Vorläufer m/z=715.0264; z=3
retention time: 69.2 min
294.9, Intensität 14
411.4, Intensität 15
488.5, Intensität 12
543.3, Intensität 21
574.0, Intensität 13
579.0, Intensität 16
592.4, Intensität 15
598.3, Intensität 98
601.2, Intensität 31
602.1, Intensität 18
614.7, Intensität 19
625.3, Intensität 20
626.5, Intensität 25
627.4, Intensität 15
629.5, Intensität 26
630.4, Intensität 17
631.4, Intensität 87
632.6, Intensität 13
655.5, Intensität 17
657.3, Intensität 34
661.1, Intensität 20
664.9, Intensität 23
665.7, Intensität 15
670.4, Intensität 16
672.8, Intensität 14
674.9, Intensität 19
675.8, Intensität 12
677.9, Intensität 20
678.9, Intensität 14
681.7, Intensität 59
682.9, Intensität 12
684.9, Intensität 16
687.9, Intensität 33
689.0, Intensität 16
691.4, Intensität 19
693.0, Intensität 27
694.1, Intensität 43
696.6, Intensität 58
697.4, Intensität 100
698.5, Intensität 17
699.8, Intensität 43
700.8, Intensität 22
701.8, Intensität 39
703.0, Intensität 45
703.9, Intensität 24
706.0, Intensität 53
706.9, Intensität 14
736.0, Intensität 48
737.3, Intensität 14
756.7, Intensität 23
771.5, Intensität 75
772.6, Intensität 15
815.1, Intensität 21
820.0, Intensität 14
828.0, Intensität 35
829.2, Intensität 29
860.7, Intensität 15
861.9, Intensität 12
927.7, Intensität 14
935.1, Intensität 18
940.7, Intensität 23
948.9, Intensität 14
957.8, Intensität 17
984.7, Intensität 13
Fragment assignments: y4 at 488.5 | y5 at 625.3 | y10 2+ at 601.2 | y11 2+ at 629.5 | y12 2+ at 664.9 | y14 2+ at 736.0 | y15 2+ at 771.5 | y16 2+ at 828.0 | y17 3+ at 598.3 | y18 3+ at 631.4 | y19 3+ at 681.7 | b19 3+ at 657.3
ID: TC[+47.9847]VHIAAAAGFSDIIHELAR (confidence 85%); or none of these (confidence 15%)
Modifications: trioxidation on C2
Elemental formula: C92H147N27O30S
Calculated monoisotopic mass: 2142.0528 Da
Bond coverage: 12 of 19
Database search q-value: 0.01
From protein: Ankyrin repeat domain-containing protein 55 (ANKRD55, Q3KP44)
Organism: Homo sapiens
Residues the ladder does not order: F11-I15, E17-A19

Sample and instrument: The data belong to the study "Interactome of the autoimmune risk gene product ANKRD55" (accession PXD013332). Sample from Homo sapiens. Sample details: strain: HEK293; material: cells; genotype: overexpression of FLAG-ANKRD55 isoform 001; extract: total protein extract, FLAG immunoprecipitate; method: nanoLC-MS/MS, LTQ Orbitrap XL, DDA CID. Protease: trypsin. Ion dissociation was performed by CID. Fragments were measured at unit resolution, so match them within 0.5 m/z.